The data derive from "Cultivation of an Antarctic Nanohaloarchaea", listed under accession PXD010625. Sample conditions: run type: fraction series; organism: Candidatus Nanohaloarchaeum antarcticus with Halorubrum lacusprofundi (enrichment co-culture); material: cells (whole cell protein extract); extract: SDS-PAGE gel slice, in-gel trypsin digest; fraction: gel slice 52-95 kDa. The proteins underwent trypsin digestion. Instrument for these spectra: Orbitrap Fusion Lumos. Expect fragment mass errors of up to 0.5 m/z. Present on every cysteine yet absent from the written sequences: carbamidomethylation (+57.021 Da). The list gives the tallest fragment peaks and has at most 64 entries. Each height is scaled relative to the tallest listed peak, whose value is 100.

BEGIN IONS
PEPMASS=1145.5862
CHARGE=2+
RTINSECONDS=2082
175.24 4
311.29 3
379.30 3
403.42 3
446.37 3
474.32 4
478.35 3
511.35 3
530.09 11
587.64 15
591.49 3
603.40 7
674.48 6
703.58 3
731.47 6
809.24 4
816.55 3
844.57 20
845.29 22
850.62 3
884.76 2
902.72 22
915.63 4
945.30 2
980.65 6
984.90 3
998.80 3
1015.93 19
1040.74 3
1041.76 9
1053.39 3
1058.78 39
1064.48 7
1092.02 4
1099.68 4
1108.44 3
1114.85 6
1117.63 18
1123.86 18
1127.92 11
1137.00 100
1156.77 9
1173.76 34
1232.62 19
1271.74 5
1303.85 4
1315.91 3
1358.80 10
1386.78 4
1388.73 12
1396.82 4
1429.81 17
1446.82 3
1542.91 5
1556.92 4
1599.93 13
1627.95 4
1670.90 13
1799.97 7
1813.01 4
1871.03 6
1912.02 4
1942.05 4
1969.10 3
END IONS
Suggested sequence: YPAAAEAGIASDDRPTLIVGFR (90%)
Modifications: none | Calculated monoisotopic mass: 2289.1753 Da | Precursor mass error: -7.6 ppm | Bond coverage: 16 of 21 | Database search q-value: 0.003 | Observed mass: 2289.158 Da | Stretches of unproven order: Y1-P2, S11-D12, P15-L17
Identified fragments: {"175.24": "y1", "379.30": "y3", "478.35": "y4", "591.49": "y5", "902.72": "y8", "1058.78": "y9", "1173.76": "y10", "1446.82": "y13", "809.24": "y15++", "1015.93": "y20++", "403.42": "b4", "474.32": "b5", "603.40": "b6", "674.48": "b7", "731.47": "b8", "844.57": "b9", "915.63": "b10", "1117.63": "b12", "1232.62": "b13", "1388.73": "b14", "850.62": "b17++", "1813.01": "b18", "1912.02": "b19", "1969.10": "b20", "884.76": "y8-H2O", "1040.74": "y9-H2O", "1041.76": "y9-NH3", "1156.77": "y10-NH3", "1271.74": "y11-NH3", "1358.80": "y12-NH3", "1429.81": "y13-NH3", "1542.91": "y14-NH3", "1599.93": "y15-NH3", "1670.90": "y16-NH3", "1799.97": "y17-NH3", "1871.03": "y18-NH3", "1942.05": "y19-NH3", "1099.68": "b12-H2O", "446.37": "a5", "703.58": "a8", "816.55": "a9", "1137.00": "parent-H2O++"}